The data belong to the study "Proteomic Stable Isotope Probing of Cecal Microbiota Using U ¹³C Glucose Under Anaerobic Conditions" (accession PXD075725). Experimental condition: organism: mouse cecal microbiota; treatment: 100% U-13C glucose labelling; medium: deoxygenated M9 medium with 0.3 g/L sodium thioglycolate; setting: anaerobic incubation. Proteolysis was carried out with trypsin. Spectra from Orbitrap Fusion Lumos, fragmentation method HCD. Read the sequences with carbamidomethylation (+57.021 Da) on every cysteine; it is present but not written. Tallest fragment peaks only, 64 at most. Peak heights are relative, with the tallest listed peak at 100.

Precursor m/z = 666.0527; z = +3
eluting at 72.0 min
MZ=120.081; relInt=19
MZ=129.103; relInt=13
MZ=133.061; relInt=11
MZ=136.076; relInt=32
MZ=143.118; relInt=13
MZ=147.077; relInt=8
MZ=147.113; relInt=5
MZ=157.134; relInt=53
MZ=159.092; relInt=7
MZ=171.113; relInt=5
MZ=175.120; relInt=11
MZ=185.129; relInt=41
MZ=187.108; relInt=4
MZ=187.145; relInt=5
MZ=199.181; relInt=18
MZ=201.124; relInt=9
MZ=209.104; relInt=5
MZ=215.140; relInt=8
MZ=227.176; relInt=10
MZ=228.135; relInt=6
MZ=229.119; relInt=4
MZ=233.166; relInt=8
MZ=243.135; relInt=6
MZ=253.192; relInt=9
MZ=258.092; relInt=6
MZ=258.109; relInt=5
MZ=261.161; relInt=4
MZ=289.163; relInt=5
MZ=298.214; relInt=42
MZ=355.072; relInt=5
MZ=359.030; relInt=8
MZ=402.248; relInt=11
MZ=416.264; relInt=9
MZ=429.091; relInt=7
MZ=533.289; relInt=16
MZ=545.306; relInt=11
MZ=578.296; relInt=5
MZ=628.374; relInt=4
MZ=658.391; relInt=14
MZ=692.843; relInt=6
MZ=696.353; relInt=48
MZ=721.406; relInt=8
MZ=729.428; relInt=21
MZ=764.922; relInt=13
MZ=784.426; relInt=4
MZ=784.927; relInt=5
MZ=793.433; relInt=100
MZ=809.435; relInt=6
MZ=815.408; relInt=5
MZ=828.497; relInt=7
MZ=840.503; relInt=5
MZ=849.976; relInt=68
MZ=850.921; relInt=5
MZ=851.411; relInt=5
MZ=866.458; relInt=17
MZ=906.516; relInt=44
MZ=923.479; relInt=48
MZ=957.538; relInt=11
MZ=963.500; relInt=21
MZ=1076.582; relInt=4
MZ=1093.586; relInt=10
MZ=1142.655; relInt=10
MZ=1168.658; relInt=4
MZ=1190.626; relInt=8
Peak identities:
175.120 → y1 +R
416.264 → y3 +LQ
545.306 → y4 +E
658.391 → y5 +L
729.428 → y6 +A
828.497 → y7 +V
957.538 → y8 +E
1142.655 → y10 +GK
628.374 → y11^2 +L
721.406 → y13^2 +GE
764.922 → y14^2 +S
793.433 → y15^2 +G
849.976 → y16^2 +L
906.516 → y17^2 +L
185.129 → b2 +AL
298.214 → b3 +L
1168.658 → b12
784.426 → y15-18^2
784.927 → y15-17^2
157.134 → a2
143.118 → internal LG-28
171.113 → internal LG
199.181 → internal LL-28
201.124 → internal EV-28
215.140 → internal EL-28
227.176 → internal LL
229.119 → internal EV
243.135 → internal EL
Interpretation: ALLLGSGELGKEVALELQR
Reliability: 99%
Mods: none
Matched intensity: 59%
Bonds covered: 14 of 18
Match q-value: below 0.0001
Measured neutral mass: 1995.136 Da
Likely interfering peptide: MKQEYLLGIGGIYMLNR (3+, m/z 667.02): y2 289.163, y3 402.248, y4 533.289, y5 696.353, y6 809.435, y7 866.458, y8 923.479, b8 963.500, b9 1076.582, y10 1093.586, b11 1190.626